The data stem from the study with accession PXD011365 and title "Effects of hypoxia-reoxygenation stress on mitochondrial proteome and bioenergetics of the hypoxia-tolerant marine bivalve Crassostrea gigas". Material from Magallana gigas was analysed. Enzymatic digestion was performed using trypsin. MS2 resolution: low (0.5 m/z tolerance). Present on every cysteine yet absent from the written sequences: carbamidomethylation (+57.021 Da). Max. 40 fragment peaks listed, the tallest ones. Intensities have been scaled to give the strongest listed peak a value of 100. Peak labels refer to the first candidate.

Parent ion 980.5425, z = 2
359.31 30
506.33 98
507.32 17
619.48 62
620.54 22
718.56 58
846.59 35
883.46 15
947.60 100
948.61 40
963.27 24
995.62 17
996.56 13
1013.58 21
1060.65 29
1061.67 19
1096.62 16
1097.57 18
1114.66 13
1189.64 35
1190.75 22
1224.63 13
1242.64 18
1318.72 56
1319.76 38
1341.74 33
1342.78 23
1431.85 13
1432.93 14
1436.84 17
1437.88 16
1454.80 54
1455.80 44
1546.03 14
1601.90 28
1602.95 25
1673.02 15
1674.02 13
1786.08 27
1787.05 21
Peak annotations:
ion	m/z
y3 +ALR	359.31
y4 +F	506.33
y5 +L	619.48
y6 +V	718.56
y7 +Q	846.59
y8 +T	947.60
y9 +I	1060.65
y10 +E	1189.64
y11 +E	1318.72
y12 +L	1431.85
y13 +N	1546.03
b9	1013.58
b10 +T	1114.66
b11 +Q	1242.64
b12 +V	1341.74
b13 +L	1454.80
b14 +F	1601.90
b15 +A	1673.02
b16 +L	1786.08
b8-17	883.46
b9-18	995.62
b10-18	1096.62
b10-17	1097.57
b11-18	1224.63
b13-18	1436.84
y4 iso1	507.32
y5 iso1	620.54
y8 iso1	948.61
y9 iso1	1061.67
y10 iso1	1190.75
y11 iso1	1319.76
b12 iso1	1342.78
y12 iso1	1432.93
b13-18 iso1	1437.88
b13 iso1	1455.80
b14 iso1	1602.95
b15 iso1	1674.02
b16 iso1	1787.05
Peptide call: AETLNLEEITQVLFALR
How sure: confident
Competing matches: -
Mods: none
Chemical formula: C88H146N22O28
Calculated mass: 1959.0677 Da
Error: +1.4 ppm
Cleavages seen: 13 of 16
Organism: Magallana gigas
Precursor neutral mass: 1959.070 Da